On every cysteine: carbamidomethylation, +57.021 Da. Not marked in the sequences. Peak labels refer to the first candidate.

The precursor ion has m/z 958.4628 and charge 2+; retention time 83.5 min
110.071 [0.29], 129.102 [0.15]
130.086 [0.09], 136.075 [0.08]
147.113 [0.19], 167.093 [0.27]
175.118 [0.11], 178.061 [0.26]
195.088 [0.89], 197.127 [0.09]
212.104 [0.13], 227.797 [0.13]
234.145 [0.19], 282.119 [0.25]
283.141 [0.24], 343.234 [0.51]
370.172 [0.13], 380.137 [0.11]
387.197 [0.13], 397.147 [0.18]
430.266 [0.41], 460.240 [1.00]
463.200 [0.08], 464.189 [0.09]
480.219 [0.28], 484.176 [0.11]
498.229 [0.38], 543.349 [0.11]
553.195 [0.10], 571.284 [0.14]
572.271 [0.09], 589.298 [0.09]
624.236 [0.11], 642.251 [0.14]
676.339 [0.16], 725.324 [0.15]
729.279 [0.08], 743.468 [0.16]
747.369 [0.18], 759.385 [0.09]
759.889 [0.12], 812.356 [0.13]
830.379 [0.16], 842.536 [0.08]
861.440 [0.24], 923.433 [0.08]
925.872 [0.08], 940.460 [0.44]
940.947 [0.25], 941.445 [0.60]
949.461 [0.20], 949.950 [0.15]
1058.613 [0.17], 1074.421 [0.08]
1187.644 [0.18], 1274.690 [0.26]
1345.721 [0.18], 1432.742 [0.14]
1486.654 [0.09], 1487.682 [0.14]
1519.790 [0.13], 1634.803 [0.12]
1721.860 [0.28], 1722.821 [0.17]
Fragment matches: 147.113 y1 | 343.234 y3 | 430.266 y4 | 543.349 y5 | 743.468 y7 | 842.536 y8 | 1058.613 y10 | 1187.644 y11 | 1274.690 y12 | 1345.721 y13 | 1432.742 y14 | 1519.790 y15 | 1634.803 y16 | 1721.860 y17 | 861.440 y17++ | 195.088 b2 | 282.119 b3 | 397.147 b4 | 484.176 b5 | 642.251 b7 | 729.279 b8 | 1486.654 b15 | 129.102 y1-H2O | 130.086 y1-NH3 | 553.195 b6-H2O | 624.236 b7-H2O | 167.093 a2 | 949.461 precursor-H2O++ | 949.950 precursor-NH3++ | 197.127 PV internal | 110.071 Imm-H
Best hit: GHSDSSASESEVSLLSPVK
Match probability: 99%
Mods: none
Molecular formula: C79H130N22O33
Calculated monoisotopic mass: 1914.9171 Da
Mass error: -3.1 ppm
Bond coverage: 14 of 18
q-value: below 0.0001
Source protein: Serine/threonine-protein phosphatase 4 regulatory subunit 2 (Ppp4r2, Q0VGB7)
Location: 211-229
Protein's organism: Mus musculus
Residues the ladder does not order: G1-H2, S10-E11, S13-L14, P17-V18

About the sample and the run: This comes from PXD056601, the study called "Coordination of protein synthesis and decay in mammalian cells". Sample organism: Mus musculus. Protease used: trypsin. The mass spectrometer used was Orbitrap Exploris 480, with HCD as the fragmentation method.